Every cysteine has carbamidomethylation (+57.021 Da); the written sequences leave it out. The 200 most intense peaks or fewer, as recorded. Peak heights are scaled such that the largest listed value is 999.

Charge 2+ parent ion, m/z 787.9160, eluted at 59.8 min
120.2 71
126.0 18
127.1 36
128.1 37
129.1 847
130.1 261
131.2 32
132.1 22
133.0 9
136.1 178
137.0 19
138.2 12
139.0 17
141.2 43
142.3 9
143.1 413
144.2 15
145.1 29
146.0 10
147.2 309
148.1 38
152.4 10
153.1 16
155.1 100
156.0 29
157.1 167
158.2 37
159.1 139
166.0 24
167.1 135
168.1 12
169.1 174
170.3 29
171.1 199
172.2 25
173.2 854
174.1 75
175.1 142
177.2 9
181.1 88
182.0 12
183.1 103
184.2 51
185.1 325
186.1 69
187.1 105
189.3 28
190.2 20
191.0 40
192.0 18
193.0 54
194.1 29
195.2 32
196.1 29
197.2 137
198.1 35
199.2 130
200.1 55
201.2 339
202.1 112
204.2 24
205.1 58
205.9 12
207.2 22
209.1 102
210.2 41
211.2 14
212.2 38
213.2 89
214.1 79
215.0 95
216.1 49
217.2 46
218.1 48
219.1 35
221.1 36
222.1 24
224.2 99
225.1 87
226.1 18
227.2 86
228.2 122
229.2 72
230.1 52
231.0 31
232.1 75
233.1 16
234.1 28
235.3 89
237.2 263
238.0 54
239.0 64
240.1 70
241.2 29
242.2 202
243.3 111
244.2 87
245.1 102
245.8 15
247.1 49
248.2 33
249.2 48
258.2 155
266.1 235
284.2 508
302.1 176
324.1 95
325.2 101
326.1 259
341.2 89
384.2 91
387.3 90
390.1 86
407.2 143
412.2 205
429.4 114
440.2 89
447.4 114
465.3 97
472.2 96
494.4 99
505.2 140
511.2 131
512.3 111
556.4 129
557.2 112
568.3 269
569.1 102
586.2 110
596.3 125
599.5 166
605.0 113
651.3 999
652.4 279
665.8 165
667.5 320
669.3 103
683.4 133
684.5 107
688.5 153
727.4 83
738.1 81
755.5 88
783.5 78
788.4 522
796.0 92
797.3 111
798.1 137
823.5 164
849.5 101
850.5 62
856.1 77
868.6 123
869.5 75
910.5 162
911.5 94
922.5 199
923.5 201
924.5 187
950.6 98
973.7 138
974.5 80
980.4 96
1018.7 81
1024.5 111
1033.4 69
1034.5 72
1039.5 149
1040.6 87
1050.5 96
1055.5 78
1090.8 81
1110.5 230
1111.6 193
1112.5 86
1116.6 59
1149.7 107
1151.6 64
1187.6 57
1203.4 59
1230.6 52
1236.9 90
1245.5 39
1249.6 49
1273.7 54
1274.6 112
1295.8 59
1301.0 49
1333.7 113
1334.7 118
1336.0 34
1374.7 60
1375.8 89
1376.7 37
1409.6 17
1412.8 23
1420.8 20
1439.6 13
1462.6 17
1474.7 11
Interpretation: KLPSVQVGDPFMEK 99%
Modifications: none
Elemental formula: C71H115N17O21S
Mass error: +0.0 ppm
Share of listed intensity explained: 21%
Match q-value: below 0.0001
Protein match: Phosphoribosylformylglycinamidine synthase subunit PurL (purL, I7GEW9)
Protein positions: 258-271
Taxon: Mycolicibacterium smegmatis
Ions assigned:
immonium F: 120.2
y1-H2O: 129.1
y1: 147.2
b2-H2O: 224.2
b2: 242.2
y2-H2O: 258.2
y3-NH3: 390.1
y3: 407.2
y7 2+: 412.2
y5: 651.3
y5 isotope: 652.4
y12 2+: 667.5
y7: 823.5
y8: 922.5
y9-NH3: 1033.4
y9: 1050.5
b11-NH3: 1151.6
y12: 1333.7
y12 isotope: 1334.7

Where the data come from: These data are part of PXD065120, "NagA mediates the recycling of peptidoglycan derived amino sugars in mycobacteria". Sample species: Mycolicibacterium smegmatis. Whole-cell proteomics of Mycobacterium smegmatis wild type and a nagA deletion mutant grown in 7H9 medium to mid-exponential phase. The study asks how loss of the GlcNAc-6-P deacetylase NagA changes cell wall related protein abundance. Experimental condition: material: whole cells; medium: Middlebrook 7H9; time: mid-exponential phase (OD600 0.8); genotype: wild type. The peptides result from digestion with trypsin. The mass spectrometer was Orbitrap Fusion. Expect fragment mass errors of up to 0.5 m/z.